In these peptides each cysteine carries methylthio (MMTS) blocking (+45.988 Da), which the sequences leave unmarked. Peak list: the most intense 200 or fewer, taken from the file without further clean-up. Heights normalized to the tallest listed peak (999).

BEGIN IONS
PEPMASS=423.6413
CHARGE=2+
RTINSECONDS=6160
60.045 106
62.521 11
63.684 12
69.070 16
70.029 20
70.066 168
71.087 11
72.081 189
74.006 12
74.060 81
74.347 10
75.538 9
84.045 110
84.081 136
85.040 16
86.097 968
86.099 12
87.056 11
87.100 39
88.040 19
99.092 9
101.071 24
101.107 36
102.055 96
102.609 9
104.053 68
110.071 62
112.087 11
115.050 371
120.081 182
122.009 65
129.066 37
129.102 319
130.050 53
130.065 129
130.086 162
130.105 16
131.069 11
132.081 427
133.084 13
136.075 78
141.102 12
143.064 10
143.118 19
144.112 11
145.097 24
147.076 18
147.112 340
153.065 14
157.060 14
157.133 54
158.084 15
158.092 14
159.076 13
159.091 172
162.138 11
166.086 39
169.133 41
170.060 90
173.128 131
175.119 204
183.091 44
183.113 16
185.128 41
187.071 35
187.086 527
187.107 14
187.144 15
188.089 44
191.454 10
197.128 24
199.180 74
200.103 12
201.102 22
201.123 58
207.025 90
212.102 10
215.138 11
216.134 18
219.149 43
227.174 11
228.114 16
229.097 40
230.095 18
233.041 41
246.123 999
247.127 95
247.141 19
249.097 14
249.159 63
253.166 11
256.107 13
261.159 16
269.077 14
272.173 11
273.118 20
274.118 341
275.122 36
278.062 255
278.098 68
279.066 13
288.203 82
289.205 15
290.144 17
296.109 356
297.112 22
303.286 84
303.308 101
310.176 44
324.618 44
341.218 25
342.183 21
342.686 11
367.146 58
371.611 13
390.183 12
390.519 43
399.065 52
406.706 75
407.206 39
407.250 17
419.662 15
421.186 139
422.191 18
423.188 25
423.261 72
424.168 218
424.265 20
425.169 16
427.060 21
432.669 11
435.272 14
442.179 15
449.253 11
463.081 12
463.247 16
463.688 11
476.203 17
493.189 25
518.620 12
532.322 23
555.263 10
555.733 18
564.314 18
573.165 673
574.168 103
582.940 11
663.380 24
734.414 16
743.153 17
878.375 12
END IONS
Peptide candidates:
1. SWCGACK [likely, 80%]
2. anything else [long shot, 20%]
Observed mass: 845.268 Da
Assigned peaks:
ion	m/z
a1+	60.045
imm K-NH3	84.081
imm K	101.107
y1-H2O+	129.102
y1-NH3+	130.086
y1+	147.112
imm W	159.091
a2+	246.123
a2+ isotope	247.127
b2-H2O+	256.107
b2+	274.118
b2+ isotope	275.122
int(CGA)	278.062
y2-H2O+	278.098
int(CGA) isotope	279.066
y2+	296.109
y2+ isotope	297.112
y3+	367.146
y6-NH3++	371.611
int(CGAC)	427.060
y5+	573.165
y5+ isotope	574.168

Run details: The sample under study is from Mus musculus. The study asks how Fgf/Erk signalling inhibition in mouse trophoblast stem cells turns the repressor Erf into a partner of the NCoR1/2 co-repressor complex to drive differentiation. Flag-tagged Erf or Tbl1x was pulled down from nuclear extracts of PD0325901-treated cells and interactors were identified by mass spectrometry. These two runs are Tbl1x-3xFlag pull-downs after PD treatment. Sample conditions: strain: TSGFP trophoblast stem cell line; material: trophoblast stem cells; genotype: Tbl1x-3xFlag overexpression; treatment: PD0325901; dose: 3 µM; extract: anti-FLAG co-immunoprecipitation of nuclear extract, on-bead digest; method: Q Exactive HF. The digesting enzyme was trypsin. Ions fragmented via HCD.